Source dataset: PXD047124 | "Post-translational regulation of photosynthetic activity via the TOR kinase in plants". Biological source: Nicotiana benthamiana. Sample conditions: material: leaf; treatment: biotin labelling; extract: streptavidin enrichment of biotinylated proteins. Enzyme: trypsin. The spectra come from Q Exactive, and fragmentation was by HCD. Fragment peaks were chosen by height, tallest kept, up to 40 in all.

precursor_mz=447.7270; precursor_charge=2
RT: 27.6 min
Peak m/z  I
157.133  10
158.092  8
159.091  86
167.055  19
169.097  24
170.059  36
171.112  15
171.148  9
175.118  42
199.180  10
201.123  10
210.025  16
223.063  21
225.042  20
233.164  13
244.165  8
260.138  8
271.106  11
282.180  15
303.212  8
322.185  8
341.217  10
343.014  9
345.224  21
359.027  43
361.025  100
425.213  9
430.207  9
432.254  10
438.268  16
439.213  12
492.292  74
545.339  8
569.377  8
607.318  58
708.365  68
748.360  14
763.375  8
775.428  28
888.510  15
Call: WTDFGLR - very strong, 99%
PTMs: none | Elemental formula: C42H59N11O11 | Calculated mass: 893.4396 Da | Precursor mass error: -0.1 ppm | Share of listed intensity explained: 43% | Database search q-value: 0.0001 | Observed mass: 893.439 Da | Residues the ladder does not order: G5-L6
Fragment matches: y1 (175.118), y3 (345.224), y4 (492.292), y5 (607.318), y6 (708.365), y1-NH3 (158.092), a2 (260.138), parent-NH3 2+ (439.213), int GL (171.112), immonium W (159.091)